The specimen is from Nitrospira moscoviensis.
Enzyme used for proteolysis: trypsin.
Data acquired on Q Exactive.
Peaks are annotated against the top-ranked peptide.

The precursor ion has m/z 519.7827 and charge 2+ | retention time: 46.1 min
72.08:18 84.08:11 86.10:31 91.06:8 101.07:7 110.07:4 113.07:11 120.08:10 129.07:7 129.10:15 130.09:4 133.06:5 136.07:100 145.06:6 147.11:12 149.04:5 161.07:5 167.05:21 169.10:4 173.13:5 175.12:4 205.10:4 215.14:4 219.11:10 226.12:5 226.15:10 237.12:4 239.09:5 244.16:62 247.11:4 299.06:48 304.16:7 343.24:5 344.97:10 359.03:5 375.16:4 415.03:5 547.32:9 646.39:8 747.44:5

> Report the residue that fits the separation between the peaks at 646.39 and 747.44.
The observed gap, 101.05, agrees with the residue mass of threonine (T), 101.05.

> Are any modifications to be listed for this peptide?
No, there is none to report.

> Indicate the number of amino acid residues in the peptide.
Residues: 10.

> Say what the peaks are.
136.07 [immonium Y], 244.16 [y2], 72.08 [immonium V], 129.10 [y1-H2O], 147.11 [y1], 84.08 [immonium K-NH3], 120.08 [immonium F], 226.15 [y2-H2O], 547.32 [y5], 646.39 [y6], 129.07 [b2], 101.07 [a2], 304.16 [internal VGF], 747.44 [y7], 343.24 [y3], 375.16 [b4-H2O], 130.09 [y1-NH3], 205.10 [internal GF]

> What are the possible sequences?
AGYTVGFVPK
Certainty: high